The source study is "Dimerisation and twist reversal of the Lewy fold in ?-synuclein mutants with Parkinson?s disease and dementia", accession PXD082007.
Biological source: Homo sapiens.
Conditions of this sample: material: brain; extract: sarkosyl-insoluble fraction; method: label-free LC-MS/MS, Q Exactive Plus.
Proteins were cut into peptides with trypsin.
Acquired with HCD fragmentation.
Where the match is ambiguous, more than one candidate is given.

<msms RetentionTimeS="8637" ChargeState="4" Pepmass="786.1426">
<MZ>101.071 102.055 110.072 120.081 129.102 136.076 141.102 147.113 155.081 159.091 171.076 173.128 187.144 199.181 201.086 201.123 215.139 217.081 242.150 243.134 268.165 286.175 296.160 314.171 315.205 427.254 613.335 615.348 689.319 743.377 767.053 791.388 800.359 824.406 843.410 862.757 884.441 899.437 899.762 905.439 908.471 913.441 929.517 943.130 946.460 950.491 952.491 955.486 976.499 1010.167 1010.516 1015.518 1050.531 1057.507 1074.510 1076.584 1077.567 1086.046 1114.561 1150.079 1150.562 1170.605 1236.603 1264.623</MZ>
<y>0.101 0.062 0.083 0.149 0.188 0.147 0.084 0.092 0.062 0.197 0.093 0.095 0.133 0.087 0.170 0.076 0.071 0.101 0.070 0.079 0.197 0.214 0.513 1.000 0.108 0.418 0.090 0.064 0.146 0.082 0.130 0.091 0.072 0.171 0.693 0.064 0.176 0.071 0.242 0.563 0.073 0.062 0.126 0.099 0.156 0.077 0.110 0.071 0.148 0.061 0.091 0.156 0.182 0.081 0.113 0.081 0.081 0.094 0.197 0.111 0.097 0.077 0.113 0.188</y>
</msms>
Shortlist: no confident match
Neutral mass: 3140.541 Da